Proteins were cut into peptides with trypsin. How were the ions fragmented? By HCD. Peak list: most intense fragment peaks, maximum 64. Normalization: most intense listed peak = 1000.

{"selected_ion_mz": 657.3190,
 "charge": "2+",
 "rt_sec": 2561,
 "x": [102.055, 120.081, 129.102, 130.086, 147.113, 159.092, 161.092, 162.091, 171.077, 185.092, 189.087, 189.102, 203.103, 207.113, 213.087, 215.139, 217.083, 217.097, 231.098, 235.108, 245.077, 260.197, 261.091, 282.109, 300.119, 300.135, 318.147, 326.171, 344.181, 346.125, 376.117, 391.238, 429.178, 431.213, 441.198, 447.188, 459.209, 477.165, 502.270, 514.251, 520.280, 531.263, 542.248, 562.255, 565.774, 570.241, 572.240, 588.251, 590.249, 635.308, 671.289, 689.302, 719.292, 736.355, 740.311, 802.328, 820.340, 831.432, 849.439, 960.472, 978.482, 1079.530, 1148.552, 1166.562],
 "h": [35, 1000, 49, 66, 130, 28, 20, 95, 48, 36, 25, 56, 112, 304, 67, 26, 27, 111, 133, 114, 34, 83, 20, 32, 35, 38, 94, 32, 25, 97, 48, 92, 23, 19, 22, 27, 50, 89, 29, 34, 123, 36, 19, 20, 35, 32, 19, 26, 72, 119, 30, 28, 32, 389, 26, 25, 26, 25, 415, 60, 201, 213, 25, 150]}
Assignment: FSTELTDEMIK
Assignment confidence: very strong, 99%
PTMs: none; Chemical formula: C57H92N12O21S; Precursor error: +1.0 ppm; Backbone bonds with an ion: 10 of 10; Order not shown by the fragments: none
Fragment assignments: 102.055 -> imm E; 120.081 -> imm F; 129.102 -> y1-H2O; 130.086 -> y1-NH3; 147.113 -> y1; 161.092 -> int. ST-CO; 171.077 -> int. ST-H2O; 189.087 -> int. ST; 203.103 -> int. TE-CO; 207.113 -> a2; 213.087 -> int. TE-H2O; 215.139 -> int. LT; 217.083 -> int. TD; 217.097 -> b2-H2O; 231.098 -> int. TE; 235.108 -> b2; 245.077 -> int. DE; 260.197 -> y2; 261.091 -> int. EM; 318.147 -> b3-H2O; 326.171 -> int. TEL-H2O; 344.181 -> int. TEL; 346.125 -> int. TDE; 376.117 -> int. DEM; 391.238 -> y3; 431.213 -> int. STEL; 447.188 -> b4-H2O; 459.209 -> int. ELTD; 477.165 -> int. TDEM; 502.270 -> y4-H2O; 520.280 -> y4; 531.263 -> y9-H2O²⁺; 635.308 -> y5; 736.355 -> y6; 831.432 -> y7-H2O; 849.439 -> y7; 960.472 -> y8-H2O; 978.482 -> y8; 1079.530 -> y9; 1148.552 -> y10-H2O; 1166.562 -> y10